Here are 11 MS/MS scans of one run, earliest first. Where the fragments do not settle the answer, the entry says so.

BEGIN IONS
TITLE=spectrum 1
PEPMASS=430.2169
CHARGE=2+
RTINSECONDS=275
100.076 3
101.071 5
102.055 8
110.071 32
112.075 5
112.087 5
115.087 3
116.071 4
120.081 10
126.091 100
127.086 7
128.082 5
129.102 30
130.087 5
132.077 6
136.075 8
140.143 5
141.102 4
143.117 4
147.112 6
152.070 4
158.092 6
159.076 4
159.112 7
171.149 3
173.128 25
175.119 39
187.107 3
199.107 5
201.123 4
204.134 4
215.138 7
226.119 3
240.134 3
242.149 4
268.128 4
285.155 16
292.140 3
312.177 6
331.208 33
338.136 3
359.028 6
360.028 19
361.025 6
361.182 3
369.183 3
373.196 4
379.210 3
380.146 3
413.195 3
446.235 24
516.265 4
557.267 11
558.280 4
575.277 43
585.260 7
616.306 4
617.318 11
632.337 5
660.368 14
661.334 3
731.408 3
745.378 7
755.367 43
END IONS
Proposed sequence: NK(ac)EDGVR
Chance of being right: 0.90
Theoretical neutral mass: 858.4195 Da
Backbone bonds with an ion: 5 of 6
Source protein: Citrate synthase (citA, Q9R339)
Taxon: Streptomyces coelicolor
Precursor neutral mass: 858.419 Da
Stretches of unproven order: G5-V6
Annotated peaks: 175.119 = y1 +R; 331.208 = y3 +GV; 446.235 = y4 +D; 575.277 = y5 +E; 745.378 = y6 +K(ac); 373.196 = y6++; 285.155 = b2 +NK(ac); 158.092 = y1-NH3; 557.267 = y5-H2O; 268.128 = b2-NH3; 102.055 = Imm-E; 112.087 = Imm-R-NH3; 126.091 = Imm-K(ac)-NH3; 143.117 = Imm-K(ac)

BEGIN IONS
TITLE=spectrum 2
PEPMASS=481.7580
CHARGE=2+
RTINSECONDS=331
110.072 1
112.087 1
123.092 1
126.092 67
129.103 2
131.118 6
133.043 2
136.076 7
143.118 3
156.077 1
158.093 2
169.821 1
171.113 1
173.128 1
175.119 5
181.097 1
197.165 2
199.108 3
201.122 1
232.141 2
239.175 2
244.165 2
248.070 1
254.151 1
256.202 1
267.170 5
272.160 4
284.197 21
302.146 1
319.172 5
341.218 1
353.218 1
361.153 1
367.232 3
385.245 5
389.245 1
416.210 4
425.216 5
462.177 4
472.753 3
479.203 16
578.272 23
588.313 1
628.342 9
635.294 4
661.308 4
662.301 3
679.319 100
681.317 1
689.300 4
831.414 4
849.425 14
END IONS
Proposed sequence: LK(ac)TVC(cam)SGR
Chance of being right: 0.99
Theoretical neutral mass: 961.5015 Da
Backbone bonds with an ion: 7 of 7
Source protein: Histidine ammonia-lyase (hutH, Q9EWW1)
Taxon: Streptomyces coelicolor
Precursor neutral mass: 961.501 Da
Stretches of unproven order: none
Annotated peaks: 175.119 = y1 +R; 232.141 = y2 +G; 319.172 = y3 +S; 479.203 = y4 +C(cam); 578.272 = y5 +V; 679.319 = y6 +T; 849.425 = y7 +K(ac); 425.216 = y7++; 284.197 = b2 +LK(ac); 385.245 = b3 +T; 158.093 = y1-NH3; 302.146 = y3-NH3; 462.177 = y4-NH3; 661.308 = y6-H2O; 831.414 = y7-H2O; 416.210 = y7-H2O++; 267.170 = b2-NH3; 367.232 = b3-H2O; 256.202 = a2; 472.753 = precursor-H2O++; 173.128 = internal TV-CO; 201.122 = internal TV; 244.165 = internal K(ac)T-CO; 248.070 = internal C(cam)S; 254.151 = internal K(ac)T-H2O; 272.160 = internal K(ac)T; 361.153 = internal TVC(cam); 112.087 = Imm-R-NH3; 126.092 = Imm-K(ac)-NH3; 133.043 = Imm-C(cam); 143.118 = Imm-K(ac)

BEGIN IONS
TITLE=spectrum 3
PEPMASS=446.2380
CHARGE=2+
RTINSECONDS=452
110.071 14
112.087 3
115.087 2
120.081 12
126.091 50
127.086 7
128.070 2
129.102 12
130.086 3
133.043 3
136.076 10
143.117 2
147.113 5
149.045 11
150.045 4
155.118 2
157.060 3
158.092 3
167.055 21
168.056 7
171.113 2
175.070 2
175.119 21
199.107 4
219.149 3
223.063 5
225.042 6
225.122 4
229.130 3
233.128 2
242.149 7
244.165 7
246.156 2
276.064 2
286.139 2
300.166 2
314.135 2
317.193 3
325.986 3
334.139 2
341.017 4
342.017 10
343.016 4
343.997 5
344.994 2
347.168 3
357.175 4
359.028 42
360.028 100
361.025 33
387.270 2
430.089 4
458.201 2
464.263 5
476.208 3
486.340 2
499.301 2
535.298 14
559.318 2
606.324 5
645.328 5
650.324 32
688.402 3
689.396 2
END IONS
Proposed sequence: AK(ac)DAFAAR
Chance of being right: 0.95
Theoretical neutral mass: 890.4610 Da
Backbone bonds with an ion: 6 of 7
Source protein: Dihydrolipoamide acetyltransferase component of pyruvate dehydrogenase complex (sucB, Q9S2Q5)
Taxon: Streptomyces coelicolor
Precursor neutral mass: 890.461 Da
Stretches of unproven order: A1-K2
Annotated peaks: 175.119 = y1 +R; 246.156 = y2 +A; 317.193 = y3 +A; 464.263 = y4 +F; 535.298 = y5 +A; 650.324 = y6 +D; 242.149 = b2 +AK(ac); 357.175 = b3 +D; 158.092 = y1-NH3; 229.130 = y2-NH3; 300.166 = y3-NH3; 225.122 = b2-NH3; 334.139 = internal DAF; 112.087 = Imm-R-NH3; 120.081 = Imm-F; 126.091 = Imm-K(ac)-NH3; 143.117 = Imm-K(ac)

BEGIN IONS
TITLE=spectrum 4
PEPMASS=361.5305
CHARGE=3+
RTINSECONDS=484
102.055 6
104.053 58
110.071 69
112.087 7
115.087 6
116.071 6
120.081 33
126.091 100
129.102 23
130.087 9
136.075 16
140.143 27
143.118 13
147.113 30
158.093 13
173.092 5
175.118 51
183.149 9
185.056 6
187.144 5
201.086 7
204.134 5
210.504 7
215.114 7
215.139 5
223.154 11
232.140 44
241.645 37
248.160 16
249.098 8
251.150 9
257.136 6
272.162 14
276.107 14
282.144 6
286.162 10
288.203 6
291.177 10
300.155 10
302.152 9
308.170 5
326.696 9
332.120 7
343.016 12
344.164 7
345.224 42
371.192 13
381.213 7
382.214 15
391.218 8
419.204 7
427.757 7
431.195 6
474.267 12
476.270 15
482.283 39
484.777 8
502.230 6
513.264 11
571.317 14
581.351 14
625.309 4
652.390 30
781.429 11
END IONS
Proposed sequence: MK(ac)EAVHIGR
Chance of being right: 0.99
Theoretical neutral mass: 1081.5702 Da
Backbone bonds with an ion: 8 of 8
Source protein: RNA polymerase sigma factor (SCO0632, Q9RD50)
Taxon: Streptomyces coelicolor
Precursor neutral mass: 1081.570 Da
Stretches of unproven order: none
Annotated peaks: 175.118 = y1 +R; 232.140 = y2 +G; 345.224 = y3 +I; 482.283 = y4 +H; 241.645 = y4++; 581.351 = y5 +V; 291.177 = y5++; 652.390 = y6 +A; 326.696 = y6++; 781.429 = y7 +E; 391.218 = y7++; 476.270 = y8++ +K(ac); 302.152 = b2 +MK(ac); 431.195 = b3 +E; 502.230 = b4 +A; 158.093 = y1-NH3; 215.114 = y2-NH3; 382.214 = y7-H2O++; 173.092 = internal EA-CO; 201.086 = internal EA; 223.154 = internal HI-CO; 251.150 = internal HI; 272.162 = internal K(ac)E-CO; 282.144 = internal K(ac)E-H2O; 300.155 = internal K(ac)E; 308.170 = internal AVH; 371.192 = internal K(ac)EA; 102.055 = Imm-E; 104.053 = Imm-M; 110.071 = Imm-H; 112.087 = Imm-R-NH3; 126.091 = Imm-K(ac)-NH3; 143.118 = Imm-K(ac)

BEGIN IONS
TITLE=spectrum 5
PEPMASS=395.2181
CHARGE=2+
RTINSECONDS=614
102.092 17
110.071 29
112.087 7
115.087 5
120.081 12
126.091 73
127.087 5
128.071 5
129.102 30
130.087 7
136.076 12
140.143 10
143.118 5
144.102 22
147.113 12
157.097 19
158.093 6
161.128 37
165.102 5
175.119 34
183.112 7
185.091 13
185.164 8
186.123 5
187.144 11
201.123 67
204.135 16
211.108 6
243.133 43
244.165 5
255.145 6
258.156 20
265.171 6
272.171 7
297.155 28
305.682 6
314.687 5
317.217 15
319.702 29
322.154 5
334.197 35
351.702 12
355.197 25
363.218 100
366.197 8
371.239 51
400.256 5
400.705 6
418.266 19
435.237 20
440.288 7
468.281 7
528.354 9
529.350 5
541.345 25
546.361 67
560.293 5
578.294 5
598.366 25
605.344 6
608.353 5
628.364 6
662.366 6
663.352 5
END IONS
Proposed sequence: ISGPLM(ox)R
Chance of being right: 0.30
Alternative assignments: other, 0.70
Precursor neutral mass: 788.422 Da
Annotated peaks: 175.119 = y1 +R; 322.154 = y2 +M(ox); 435.237 = y3 +L; 201.123 = b2 +IS; 355.197 = b4 +GP; 468.281 = b5 +L; 158.093 = y1-NH3; 258.156 = y2-CH4SO; 371.239 = y3-CH4SO; 183.112 = b2-H2O; 440.288 = a5; 363.218 = precursor-CH4SO++; 112.087 = Imm-R-NH3

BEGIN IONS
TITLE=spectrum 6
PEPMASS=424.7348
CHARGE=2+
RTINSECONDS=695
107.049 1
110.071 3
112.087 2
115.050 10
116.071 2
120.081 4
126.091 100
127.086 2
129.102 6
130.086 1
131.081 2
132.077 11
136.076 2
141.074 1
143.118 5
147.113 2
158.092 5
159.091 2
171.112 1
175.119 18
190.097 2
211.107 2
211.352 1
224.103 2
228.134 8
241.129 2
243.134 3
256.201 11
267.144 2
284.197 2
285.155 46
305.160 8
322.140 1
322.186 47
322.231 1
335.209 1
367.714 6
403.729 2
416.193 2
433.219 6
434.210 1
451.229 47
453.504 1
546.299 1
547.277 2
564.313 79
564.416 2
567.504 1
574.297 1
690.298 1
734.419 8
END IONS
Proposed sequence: GGK(ac)IEFR
Chance of being right: 0.90
Theoretical neutral mass: 847.4552 Da
Backbone bonds with an ion: 5 of 6
Source protein: Large ribosomal subunit protein uL1 (rplA, P48950)
Taxon: Streptomyces coelicolor
Precursor neutral mass: 847.455 Da
Stretches of unproven order: none
Annotated peaks: 175.119 = y1 +R; 322.186 = y2 +F; 451.229 = y3 +E; 564.313 = y4 +I; 734.419 = y5 +K(ac); 367.714 = y5++; 115.050 = b2 +GG; 285.155 = b3 +K(ac); 158.092 = y1-NH3; 305.160 = y2-NH3; 433.219 = y3-H2O; 546.299 = y4-H2O; 267.144 = b3-H2O; 228.134 = internal GK(ac); 243.134 = internal IE; 256.201 = internal K(ac)I-CO; 284.197 = internal K(ac)I; 112.087 = Imm-R-NH3; 120.081 = Imm-F; 126.091 = Imm-K(ac)-NH3; 143.118 = Imm-K(ac)

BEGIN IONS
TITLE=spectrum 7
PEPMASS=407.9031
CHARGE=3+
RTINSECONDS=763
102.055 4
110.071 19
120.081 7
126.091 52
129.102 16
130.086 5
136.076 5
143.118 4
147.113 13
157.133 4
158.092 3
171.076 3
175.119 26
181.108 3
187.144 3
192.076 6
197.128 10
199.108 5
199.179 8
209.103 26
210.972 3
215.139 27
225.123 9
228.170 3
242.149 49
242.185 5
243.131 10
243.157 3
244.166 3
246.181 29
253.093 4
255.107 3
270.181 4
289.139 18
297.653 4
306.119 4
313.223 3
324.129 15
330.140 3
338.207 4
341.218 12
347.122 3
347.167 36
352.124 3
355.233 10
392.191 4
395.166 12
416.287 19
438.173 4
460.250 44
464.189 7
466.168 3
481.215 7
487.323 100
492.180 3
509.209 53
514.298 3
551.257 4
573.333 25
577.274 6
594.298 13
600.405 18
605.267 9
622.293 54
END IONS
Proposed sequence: AHDANLIAK(ac)VK
Chance of being right: 0.99
Theoretical neutral mass: 1220.6877 Da
Backbone bonds with an ion: 9 of 10
Source protein: Isocitrate dehydrogenase [NADP] (idh, Q9KZF3)
Taxon: Streptomyces coelicolor
Precursor neutral mass: 1220.687 Da
Stretches of unproven order: A1-H2
Annotated peaks: 147.113 = y1 +K; 246.181 = y2 +V; 416.287 = y3 +K(ac); 487.323 = y4 +A; 244.166 = y4++; 600.405 = y5 +I; 209.103 = b2 +AH; 324.129 = b3 +D; 395.166 = b4 +A; 509.209 = b5 +N; 255.107 = b5++; 622.293 = b6 +L; 129.102 = y1-H2O; 130.086 = y1-NH3; 228.170 = y2-H2O; 306.119 = b3-H2O; 492.180 = b5-NH3; 605.267 = b6-NH3; 181.108 = a2; 481.215 = a5; 594.298 = a6; 242.149 = internal AK(ac); 242.185 = internal K(ac)V-CO; 253.093 = internal HD; 270.181 = internal K(ac)V; 341.218 = internal NLI; 355.233 = internal IAK(ac); 438.173 = internal HDAN; 110.071 = Imm-H; 126.091 = Imm-K(ac)-NH3; 143.118 = Imm-K(ac)

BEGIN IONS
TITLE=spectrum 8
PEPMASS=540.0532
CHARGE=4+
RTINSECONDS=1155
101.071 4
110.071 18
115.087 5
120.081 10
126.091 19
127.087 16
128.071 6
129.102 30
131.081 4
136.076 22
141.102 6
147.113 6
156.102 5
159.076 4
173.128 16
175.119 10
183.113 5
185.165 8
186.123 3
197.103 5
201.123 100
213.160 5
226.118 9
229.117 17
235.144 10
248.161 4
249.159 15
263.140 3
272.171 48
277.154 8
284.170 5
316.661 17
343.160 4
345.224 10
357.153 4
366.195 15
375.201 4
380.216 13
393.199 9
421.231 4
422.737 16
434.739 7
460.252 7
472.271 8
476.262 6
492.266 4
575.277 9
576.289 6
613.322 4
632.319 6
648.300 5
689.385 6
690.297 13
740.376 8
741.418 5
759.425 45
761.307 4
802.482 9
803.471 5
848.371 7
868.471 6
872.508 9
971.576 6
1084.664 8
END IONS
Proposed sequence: DINPQAPTHVLVIPK(ac)AHHK
Chance of being right: 0.99
Theoretical neutral mass: 2156.1855 Da
Backbone bonds with an ion: 10 of 18
Source protein: Hit-family protein (SCO2548, Q9RDE3)
Taxon: Streptomyces coelicolor
Precursor neutral mass: 2156.184 Da
Stretches of unproven order: D1-I2, P4-V10, P14-K15
Annotated peaks: 147.113 = y1 +K; 284.170 = y2 +H; 421.231 = y3 +H; 492.266 = y4 +A; 759.425 = y6 +PK(ac); 380.216 = y6++; 872.508 = y7 +I; 971.576 = y8 +V; 1084.664 = y9 +L; 229.117 = b2 +DI; 343.160 = b3 +N; 129.102 = y1-H2O; 201.123 = a2; 476.262 = internal PK(ac)AH; 613.322 = internal PK(ac)AHH; 101.071 = Imm-Q; 110.071 = Imm-H; 126.091 = Imm-K(ac)-NH3

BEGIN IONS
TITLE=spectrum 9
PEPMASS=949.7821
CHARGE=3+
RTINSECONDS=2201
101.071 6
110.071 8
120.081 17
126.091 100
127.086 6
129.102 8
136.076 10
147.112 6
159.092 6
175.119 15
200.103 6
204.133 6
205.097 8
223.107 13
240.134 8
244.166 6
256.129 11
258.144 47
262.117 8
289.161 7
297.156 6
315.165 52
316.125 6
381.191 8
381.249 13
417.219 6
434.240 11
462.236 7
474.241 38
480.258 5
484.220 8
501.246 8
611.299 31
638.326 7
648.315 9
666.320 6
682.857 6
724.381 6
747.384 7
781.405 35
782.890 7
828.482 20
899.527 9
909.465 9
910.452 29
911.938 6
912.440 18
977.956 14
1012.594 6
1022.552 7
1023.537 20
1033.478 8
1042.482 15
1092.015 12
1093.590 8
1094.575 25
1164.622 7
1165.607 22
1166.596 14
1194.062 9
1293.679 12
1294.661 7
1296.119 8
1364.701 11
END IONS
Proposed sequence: no peptide assigned
Precursor neutral mass: 2846.324 Da

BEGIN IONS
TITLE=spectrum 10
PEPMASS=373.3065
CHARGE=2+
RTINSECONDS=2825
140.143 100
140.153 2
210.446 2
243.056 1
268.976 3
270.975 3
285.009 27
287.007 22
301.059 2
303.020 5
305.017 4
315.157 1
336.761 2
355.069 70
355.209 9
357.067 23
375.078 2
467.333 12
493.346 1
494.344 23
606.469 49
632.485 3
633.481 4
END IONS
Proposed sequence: unidentified
Precursor neutral mass: 744.598 Da

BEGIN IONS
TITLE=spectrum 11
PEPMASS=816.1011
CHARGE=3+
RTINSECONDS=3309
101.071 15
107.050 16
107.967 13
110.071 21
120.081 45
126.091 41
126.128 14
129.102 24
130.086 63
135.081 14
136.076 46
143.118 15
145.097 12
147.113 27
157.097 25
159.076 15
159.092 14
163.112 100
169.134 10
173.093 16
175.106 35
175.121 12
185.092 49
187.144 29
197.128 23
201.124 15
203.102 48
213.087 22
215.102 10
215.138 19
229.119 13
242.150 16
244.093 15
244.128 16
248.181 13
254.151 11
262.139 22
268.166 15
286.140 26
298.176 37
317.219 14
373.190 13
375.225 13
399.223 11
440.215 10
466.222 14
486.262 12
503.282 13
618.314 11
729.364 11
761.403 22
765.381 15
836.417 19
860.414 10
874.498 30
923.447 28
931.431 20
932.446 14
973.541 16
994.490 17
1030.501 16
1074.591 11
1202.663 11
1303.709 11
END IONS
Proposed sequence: K(ac)AMLQDMAVLTGATVISEEVGLK
Chance of being right: 0.99
Theoretical neutral mass: 2445.2859 Da
Backbone bonds with an ion: 14 of 22
Source protein: Chaperonin GroEL 1 (groEL1, P40171)
Taxon: Streptomyces coelicolor
Precursor neutral mass: 2445.281 Da
Stretches of unproven order: K1-A2, L4-D6, G12-A13, S17-V20, G21-L22
Annotated peaks: 147.113 = y1 +K; 317.219 = y3 +GL; 761.403 = y7; 874.498 = y8 +I; 973.541 = y9 +V; 1074.591 = y10 +T; 1202.663 = y12 +GA; 1303.709 = y13 +T; 242.150 = b2 +K(ac)A; 373.190 = b3 +M; 729.364 = b6 +LQD; 860.414 = b7 +M; 931.431 = b8 +A; 466.222 = b8++; 1030.501 = b9 +V; 129.102 = y1-H2O; 130.086 = y1-NH3; 143.118 = a1; 286.140 = internal EVG; 399.223 = internal EVGL; 101.071 = Imm-Q; 126.091 = Imm-K(ac)-NH3

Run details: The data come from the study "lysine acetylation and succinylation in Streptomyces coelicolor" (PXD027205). The sample originates from Streptomyces coelicolor. The study maps lysine acetylation and succinylation in Streptomyces coelicolor and tests how deleting the sirtuin-type deacylases CobB1 and CobB2 changes them. Wild type was profiled for the acetylome, and wild type, ∆SccobB1 and ∆SccobB2 were quantified in three biological replicates after antibody enrichment of acetylated or succinylated peptides. Enzymatic digestion was performed using trypsin. MS instrument: Q Exactive HF-X | fragmentation: HCD.